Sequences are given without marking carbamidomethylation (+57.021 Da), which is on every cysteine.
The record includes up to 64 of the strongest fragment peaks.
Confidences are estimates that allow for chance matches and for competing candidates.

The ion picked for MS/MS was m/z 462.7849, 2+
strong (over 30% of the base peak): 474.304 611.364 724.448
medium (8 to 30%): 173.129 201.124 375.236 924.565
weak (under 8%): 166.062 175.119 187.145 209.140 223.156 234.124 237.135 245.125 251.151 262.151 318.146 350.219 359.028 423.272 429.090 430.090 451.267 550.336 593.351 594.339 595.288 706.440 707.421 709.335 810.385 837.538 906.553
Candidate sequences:
1. SIIHVLSR | 99%
PTMs: none | Chemical formula: C41H73N13O11 | Precursor mass error: -0.0 ppm | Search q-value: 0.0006 | Protein: Annexin (LOC113504468, A0A7E5WPC2) | Location: 192-199 | Species: Trichoplusia ni | Measured neutral mass: 923.555 Da | Order not fixed by the main ion series: none
Fragment ions:
mz,ion
173.13,a2
175.12,y1
201.12,b2
209.14,int(HV-CO)
223.16,int(IH-CO)
237.14,int(HV)
245.13,y2-NH3
251.15,int(IH)
262.15,y2
350.22,int(IHV)
375.24,y3
423.27,a4
451.27,b4
474.30,y4
550.34,b5
593.35,y5-H2O
594.34,y5-NH3
611.36,y5
706.44,y6-H2O
707.42,y6-NH3
724.45,y6
837.54,y7
924.57,prec

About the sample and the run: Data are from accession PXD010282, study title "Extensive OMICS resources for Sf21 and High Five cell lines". Organisms in this study: Spodoptera frugiperda and Trichoplusia ni. Digestion: trypsin. Fragment m/z values are singly charged equivalents where a charge could be assigned, and as recorded otherwise.